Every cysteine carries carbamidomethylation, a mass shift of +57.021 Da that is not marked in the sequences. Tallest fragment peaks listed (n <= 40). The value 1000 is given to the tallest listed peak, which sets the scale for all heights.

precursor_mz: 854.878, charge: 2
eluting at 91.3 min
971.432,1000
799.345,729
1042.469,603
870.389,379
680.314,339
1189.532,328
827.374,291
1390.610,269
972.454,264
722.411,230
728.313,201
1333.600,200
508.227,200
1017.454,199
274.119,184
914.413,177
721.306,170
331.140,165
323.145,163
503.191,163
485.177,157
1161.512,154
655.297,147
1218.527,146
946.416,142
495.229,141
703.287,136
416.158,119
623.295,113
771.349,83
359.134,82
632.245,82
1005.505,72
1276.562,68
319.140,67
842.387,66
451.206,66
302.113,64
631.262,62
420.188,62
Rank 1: GNFGGSFAGSFGGAGGHAPG, probability 98%
Formula: C75H101N23O24 | Theoretical neutral mass: 1707.7390 Da | Backbone bonds with an ion: 11 of 19 | Source protein: Heterogeneous nuclear ribonucleoprotein M (HNRNPM, P52272) | Location: 628-647 | Precursor neutral mass: 1707.741 Da
Fragment matches: y6 = 495.23; y8 = 623.30; y9 = 680.31; y10 = 827.37; y11 = 914.41; y12 = 971.43; y13 = 1042.47; y14 = 1189.53; y15 = 1276.56; y16 = 1333.60; y17 = 1390.61; b3 = 319.14; b3-NH3 = 302.11; b4-NH3 = 359.13; b5-NH3 = 416.16; b6-NH3 = 503.19; b8-NH3 = 721.31; int AGGH = 323.15

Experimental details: The sample was sourced from Homo sapiens. Recorded for this sample: run type: fraction series; material: cell lysate tryptic digest; method: 2D SCX-RP UHPLC-MS/MS, long gradients; fraction: SCX 500 mM salt step. Fragmentation method: HCD.